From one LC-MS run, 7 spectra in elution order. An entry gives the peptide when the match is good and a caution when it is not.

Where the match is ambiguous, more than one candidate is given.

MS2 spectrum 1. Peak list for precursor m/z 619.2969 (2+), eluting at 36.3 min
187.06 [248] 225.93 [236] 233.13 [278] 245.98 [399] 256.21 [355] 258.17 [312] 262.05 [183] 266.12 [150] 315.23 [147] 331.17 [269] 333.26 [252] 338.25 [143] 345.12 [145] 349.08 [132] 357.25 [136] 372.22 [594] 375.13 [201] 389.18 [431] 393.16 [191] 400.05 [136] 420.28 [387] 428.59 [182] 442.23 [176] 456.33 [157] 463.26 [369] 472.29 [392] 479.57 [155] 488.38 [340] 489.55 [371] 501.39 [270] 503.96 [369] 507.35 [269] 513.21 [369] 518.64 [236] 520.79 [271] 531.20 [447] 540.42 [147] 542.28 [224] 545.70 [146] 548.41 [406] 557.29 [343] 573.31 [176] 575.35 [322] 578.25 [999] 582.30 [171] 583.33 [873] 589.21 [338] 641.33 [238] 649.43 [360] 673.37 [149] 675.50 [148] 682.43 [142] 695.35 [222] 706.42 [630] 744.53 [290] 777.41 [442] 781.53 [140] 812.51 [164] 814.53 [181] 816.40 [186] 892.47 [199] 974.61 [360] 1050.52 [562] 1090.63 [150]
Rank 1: SVASDAGAASSSAR at M+1
Conf.: 99%
Mods: none
Peak annotations:
m/z 333.26: y3
m/z 420.28: y4
m/z 507.35: y5
m/z 578.25: y6
m/z 649.43: y7
m/z 706.42: y8
m/z 777.41: y9
m/z 389.18: y9 2+
m/z 892.47: y10
m/z 1050.52: y12
m/z 575.35: y13 2+
m/z 187.06: b2
m/z 258.17: b3
m/z 345.12: b4
m/z 531.20: b6
m/z 315.23: y3-H2O
m/z 442.23: b5-H2O
m/z 513.21: b6-H2O
m/z 641.33: b8-H2O

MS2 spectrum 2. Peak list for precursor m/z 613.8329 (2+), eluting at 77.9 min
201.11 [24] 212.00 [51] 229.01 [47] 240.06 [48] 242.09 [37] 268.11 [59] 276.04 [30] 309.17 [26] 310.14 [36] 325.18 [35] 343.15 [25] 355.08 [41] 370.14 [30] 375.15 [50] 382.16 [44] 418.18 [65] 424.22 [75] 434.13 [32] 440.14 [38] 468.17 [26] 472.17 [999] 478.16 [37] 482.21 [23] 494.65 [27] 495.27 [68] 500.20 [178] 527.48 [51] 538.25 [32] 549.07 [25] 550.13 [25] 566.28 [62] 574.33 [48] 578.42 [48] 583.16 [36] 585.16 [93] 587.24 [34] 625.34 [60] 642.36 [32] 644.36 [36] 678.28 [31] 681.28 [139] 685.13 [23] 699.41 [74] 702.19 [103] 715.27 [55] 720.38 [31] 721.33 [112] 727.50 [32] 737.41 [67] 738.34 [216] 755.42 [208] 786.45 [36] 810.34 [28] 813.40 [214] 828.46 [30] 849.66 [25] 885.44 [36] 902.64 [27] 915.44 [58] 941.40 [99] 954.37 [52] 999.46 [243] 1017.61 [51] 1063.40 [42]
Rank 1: ATLQNNLPGE[Methyl]R
Conf.: 85%
Mods: methylation on E10
Peak annotations:
m/z 375.15: y3
m/z 472.17: y4
m/z 585.16: y5
m/z 699.41: y6
m/z 813.40: y7
m/z 941.40: y8
m/z 642.36: b6
m/z 755.42: b7
m/z 681.28: y6-H2O
m/z 268.11: b3-H2O
m/z 625.34: b6-NH3
m/z 737.41: b7-H2O
m/z 738.34: b7-NH3
m/z 500.20: a5

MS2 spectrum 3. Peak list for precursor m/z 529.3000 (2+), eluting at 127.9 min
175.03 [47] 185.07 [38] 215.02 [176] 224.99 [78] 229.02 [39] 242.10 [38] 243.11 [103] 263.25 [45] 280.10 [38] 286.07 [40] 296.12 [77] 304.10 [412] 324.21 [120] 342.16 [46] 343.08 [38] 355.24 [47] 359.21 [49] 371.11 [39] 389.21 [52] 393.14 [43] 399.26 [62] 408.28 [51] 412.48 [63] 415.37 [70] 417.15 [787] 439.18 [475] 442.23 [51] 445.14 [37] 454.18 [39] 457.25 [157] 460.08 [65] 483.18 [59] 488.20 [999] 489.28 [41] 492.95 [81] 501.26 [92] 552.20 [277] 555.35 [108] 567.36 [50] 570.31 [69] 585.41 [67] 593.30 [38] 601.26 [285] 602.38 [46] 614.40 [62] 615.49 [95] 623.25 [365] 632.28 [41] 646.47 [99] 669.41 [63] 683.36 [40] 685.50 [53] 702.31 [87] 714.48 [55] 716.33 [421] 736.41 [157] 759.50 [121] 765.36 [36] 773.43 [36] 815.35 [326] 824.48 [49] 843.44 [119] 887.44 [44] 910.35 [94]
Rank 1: unidentified

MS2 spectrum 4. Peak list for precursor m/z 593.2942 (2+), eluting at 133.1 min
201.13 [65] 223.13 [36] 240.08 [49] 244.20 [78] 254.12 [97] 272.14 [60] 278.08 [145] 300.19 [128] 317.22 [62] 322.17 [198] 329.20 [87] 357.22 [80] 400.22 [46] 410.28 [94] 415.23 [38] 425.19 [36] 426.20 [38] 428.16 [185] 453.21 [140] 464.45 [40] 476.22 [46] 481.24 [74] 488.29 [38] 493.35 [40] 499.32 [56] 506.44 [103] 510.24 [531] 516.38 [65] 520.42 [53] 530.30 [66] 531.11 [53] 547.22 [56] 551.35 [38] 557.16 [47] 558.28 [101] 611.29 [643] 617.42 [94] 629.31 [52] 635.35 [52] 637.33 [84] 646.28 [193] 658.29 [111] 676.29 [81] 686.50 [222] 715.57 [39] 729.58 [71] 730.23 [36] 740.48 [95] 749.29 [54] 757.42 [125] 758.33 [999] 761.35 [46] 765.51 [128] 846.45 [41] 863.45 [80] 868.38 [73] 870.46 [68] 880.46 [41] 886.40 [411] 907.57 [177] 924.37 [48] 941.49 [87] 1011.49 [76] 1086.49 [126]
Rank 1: VGE[Methyl]QFTGMFR
Conf.: 85%
Mods: methylation on E3
Peak annotations:
m/z 322.17: y2
m/z 453.21: y3
m/z 510.24: y4
m/z 611.29: y5
m/z 758.33: y6
m/z 886.40: y7
m/z 1086.49: y9
m/z 300.19: b3
m/z 428.16: b4
m/z 676.29: b6
m/z 868.38: y7-H2O
m/z 410.28: b4-H2O
m/z 558.28: b5-NH3
m/z 658.29: b6-H2O
m/z 846.45: b8-H2O
m/z 272.14: a3
m/z 400.22: a4

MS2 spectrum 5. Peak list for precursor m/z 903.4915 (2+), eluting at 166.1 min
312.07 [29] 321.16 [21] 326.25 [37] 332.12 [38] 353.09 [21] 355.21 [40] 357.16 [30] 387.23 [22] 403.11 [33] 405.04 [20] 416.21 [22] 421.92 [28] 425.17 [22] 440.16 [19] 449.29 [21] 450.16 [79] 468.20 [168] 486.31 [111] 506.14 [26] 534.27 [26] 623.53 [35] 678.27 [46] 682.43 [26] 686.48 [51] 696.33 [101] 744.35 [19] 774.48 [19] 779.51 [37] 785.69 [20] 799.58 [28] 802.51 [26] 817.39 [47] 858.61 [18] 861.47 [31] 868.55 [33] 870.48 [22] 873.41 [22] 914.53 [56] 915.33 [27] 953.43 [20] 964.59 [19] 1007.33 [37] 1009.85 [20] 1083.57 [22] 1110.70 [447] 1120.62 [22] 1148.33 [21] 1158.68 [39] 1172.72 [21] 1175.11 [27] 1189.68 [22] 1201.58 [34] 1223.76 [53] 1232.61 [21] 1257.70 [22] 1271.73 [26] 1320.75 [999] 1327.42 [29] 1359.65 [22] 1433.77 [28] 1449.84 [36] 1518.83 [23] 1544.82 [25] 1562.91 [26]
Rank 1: N[Deamidated]GPSEPLPDVITVIEPK
Conf.: 98%
Mods: deamidation on N1
Peak annotations:
m/z 486.31: y4
m/z 686.48: y6
m/z 799.58: y7
m/z 1110.70: y10
m/z 1223.76: y11
m/z 1320.75: y12
m/z 1449.84: y13
m/z 357.16: b4
m/z 696.33: b7
m/z 1120.62: b11
m/z 1433.77: b14
m/z 1562.91: b15
m/z 355.21: y3-H2O
m/z 1518.83: y14-H2O
m/z 468.20: b5-H2O
m/z 678.27: b7-H2O
m/z 1544.82: b15-H2O

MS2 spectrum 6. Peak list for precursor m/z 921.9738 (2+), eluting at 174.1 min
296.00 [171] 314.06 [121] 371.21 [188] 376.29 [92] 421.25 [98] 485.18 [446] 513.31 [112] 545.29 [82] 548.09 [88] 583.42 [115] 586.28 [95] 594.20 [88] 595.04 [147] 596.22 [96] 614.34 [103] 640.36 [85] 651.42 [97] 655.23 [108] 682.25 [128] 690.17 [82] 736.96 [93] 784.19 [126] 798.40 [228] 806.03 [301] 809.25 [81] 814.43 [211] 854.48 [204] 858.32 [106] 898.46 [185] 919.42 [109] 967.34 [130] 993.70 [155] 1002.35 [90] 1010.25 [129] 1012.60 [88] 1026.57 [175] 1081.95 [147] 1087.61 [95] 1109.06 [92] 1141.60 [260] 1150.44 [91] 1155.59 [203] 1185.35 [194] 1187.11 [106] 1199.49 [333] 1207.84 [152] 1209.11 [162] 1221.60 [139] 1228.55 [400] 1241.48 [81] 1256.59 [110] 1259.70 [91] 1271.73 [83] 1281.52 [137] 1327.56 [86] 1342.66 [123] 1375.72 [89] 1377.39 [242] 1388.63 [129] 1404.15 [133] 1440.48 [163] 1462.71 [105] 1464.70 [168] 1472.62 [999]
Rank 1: LGVTPFSDIDE[Methyl]AVFYR
Conf.: 75%
Also possible: LGVTPFSD[Methyl]IDEAVFYR (5%); LGVTPFSDID[Methyl]EAVFYR (5%)
Protein's organism: Leishmania donovani
Peak annotations (first sequence):
m/z 485.18: y3
m/z 655.23: y5
m/z 798.40: y6
m/z 1026.57: y8
m/z 1141.60: y9
m/z 1228.55: y10
m/z 1375.72: y11
m/z 1472.62: y12
m/z 736.96: y12 2+
m/z 371.21: b4
m/z 1259.70: b12
m/z 1241.48: b12-H2O

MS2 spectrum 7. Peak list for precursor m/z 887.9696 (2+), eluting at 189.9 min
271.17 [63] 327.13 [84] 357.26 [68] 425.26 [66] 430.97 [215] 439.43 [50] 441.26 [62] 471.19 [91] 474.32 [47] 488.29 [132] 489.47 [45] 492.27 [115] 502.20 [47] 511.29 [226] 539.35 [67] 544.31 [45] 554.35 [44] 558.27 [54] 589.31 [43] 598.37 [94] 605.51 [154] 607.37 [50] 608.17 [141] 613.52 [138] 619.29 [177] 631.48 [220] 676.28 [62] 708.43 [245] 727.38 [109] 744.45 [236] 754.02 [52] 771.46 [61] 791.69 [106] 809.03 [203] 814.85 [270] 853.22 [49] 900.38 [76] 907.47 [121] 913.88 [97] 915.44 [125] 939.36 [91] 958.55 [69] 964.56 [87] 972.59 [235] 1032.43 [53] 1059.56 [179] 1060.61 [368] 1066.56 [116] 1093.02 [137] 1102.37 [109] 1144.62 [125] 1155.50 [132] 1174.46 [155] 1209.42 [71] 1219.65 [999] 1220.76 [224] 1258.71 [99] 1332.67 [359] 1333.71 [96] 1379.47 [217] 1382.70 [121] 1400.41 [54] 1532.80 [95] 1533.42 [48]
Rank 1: ELAEIC[Carbamidomethyl]SDILE[Methyl]LLDK
Conf.: 90%
Mods: carbamidomethylation on C6 and methylation on E11
Peak annotations:
m/z 488.29: y4
m/z 631.48: y5
m/z 744.45: y6
m/z 972.59: y8
m/z 1059.56: y9
m/z 1219.65: y10
m/z 1332.67: y11
m/z 1532.80: y13
m/z 1144.62: b10
m/z 357.26: y3-H2O
m/z 727.38: y6-NH3
m/z 425.26: b4-H2O
m/z 539.35: b5-NH3
m/z 900.38: b8-H2O
m/z 1382.70: b12-H2O
m/z 489.47: y4 iso1
m/z 1220.76: y10 iso1
m/z 1333.71: y11 iso1

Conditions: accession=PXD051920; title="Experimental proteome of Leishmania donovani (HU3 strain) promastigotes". Organism(s): Leishmania donovani. Deep proteome profiling of Leishmania donovani HU3 promastigotes used for proteogenomic re-annotation of the genome, including new protein-coding genes, N-terminal extensions and post-translational modifications. A single cultured sample was digested by different procedures (S-Trap or in-gel, trypsin or chymotrypsin) and analysed by LC-MS/MS; there are no experimental groups. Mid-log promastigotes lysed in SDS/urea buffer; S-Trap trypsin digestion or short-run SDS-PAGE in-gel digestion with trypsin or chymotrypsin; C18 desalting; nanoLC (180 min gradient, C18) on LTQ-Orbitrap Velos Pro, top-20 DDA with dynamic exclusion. Sample conditions: strain: HU3; material: promastigote cells; time: mid-logarithmic growth phase; medium: RPMI with 10% fetal bovine serum and hemin. Digestion of the proteins employed trypsin. Spectra from LTQ Orbitrap Velos. MS2 resolution: low (0.5 m/z tolerance).